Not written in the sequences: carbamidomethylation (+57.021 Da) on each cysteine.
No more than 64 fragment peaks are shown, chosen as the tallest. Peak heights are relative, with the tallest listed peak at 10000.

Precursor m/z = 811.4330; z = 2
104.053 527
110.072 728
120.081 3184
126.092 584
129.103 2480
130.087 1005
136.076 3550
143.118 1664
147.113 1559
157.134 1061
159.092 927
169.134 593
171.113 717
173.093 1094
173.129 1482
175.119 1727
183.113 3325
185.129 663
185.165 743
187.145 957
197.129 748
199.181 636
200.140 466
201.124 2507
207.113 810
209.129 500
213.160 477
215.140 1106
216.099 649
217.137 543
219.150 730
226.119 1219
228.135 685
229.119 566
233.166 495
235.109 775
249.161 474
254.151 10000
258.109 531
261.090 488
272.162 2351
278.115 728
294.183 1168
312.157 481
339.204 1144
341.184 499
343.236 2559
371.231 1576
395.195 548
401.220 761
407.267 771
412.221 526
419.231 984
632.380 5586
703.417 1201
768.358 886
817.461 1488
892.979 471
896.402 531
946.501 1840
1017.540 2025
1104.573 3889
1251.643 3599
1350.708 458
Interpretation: VTAVFSAENAPQLFK (very strong, 99%)
Mods: none
Chemical formula: C75H116N18O22
Mass error: +0.2 ppm
Backbone bonds with an ion: 12 of 14
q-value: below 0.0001
Order not shown by the fragments: V1-T2, P11-Q12
Assigned peaks: 254.151 [b3-H2O+], 632.380 [y5+], 1104.573 [y10+], 1251.643 [y11+], 183.113 [b2-H2O+], 120.081 [imm F], 343.236 [a4+], 201.124 [b2+], 129.103 [y1-H2O+], 272.162 [b3+], 1017.540 [y9+], 946.501 [y8+], 143.118 [internal AV-CO], 371.231 [b4+], 147.113 [y1+], 817.461 [y7+], 173.129 [a2+], 226.119 [internal PQ], 703.417 [y6+], 294.183 [y2+], 339.204 [internal PQL], 173.093 [internal TA], 130.087 [y1-NH3+], 419.231 [internal TAVF], 207.113 [internal FS-CO], 235.109 [internal FS], 407.267 [y3+], 171.113 [internal AV], 1350.708 [y12+]

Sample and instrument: Proteomic stable isotope probing was used to identify active members of mouse cecal microbiota that assimilate carbon from glucose. Cecal microbiota were incubated anaerobically in deoxygenated M9 medium with 100% U-13C glucose, and proteins were analysed by metaproteomics to measure 13C incorporation. Recorded for this sample: organism: mouse cecal microbiota; treatment: 100% U-13C glucose labelling; medium: deoxygenated M9 medium with 0.3 g/L sodium thioglycolate; setting: anaerobic incubation. Proteins were proteolysed with trypsin. Peptides were fragmented with HCD and the spectra were recorded on Orbitrap Fusion Lumos.